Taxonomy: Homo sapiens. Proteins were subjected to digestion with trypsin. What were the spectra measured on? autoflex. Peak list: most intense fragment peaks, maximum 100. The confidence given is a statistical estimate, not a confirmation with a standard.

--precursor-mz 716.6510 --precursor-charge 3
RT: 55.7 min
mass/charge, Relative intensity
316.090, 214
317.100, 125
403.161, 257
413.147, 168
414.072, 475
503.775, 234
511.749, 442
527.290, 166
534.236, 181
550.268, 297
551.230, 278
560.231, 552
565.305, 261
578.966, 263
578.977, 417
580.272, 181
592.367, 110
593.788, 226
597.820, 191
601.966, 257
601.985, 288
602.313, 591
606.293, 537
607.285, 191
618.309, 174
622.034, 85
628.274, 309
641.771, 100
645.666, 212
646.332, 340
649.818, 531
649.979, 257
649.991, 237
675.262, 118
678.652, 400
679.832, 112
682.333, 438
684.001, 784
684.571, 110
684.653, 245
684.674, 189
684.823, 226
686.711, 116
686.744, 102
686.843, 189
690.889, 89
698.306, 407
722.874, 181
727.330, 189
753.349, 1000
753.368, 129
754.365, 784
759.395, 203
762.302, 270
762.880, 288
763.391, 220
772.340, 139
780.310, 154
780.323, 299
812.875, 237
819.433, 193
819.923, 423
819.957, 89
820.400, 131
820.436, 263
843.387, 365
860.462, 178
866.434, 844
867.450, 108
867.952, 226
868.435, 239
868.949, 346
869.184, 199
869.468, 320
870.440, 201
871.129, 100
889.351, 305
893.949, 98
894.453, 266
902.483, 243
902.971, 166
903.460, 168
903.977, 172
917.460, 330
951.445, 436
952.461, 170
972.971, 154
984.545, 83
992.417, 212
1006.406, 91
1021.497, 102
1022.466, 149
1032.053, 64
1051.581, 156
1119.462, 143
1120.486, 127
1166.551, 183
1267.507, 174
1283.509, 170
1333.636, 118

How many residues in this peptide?
Residue count: 17.

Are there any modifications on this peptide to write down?
Yes. Present: phosphorylation on S3 and carbamidomethylation on C14.

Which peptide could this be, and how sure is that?
DMS[Phospho]PLRPQNYLFGC[Carbamidomethyl]ELK (99%)

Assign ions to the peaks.
403.16 = int(C[Carbamidomethyl]EL), 413.15 = b4-H3PO4, 414.07 = b3, 551.23 = b9-H2O²⁺, 560.23 = b9²⁺, 578.97 = y14³⁺, 606.29 = y5, 641.77 = b10²⁺, 682.33 = b6-H3PO4, 684.00 = p-H3PO4³⁺, 684.82 = y11²⁺, 698.31 = b11²⁺, 753.37 = y6, 754.37 = y12-NH3²⁺, 762.30 = b6-H2O, 762.88 = y12²⁺, 780.31 = b6, 819.43 = y13²⁺, 866.43 = y7, 867.95 = y14²⁺, 951.45 = y15²⁺, 952.46 = b16-H3PO4²⁺, 992.42 = b16-H2O²⁺, 1021.50 = b9-H3PO4, 1119.46 = b9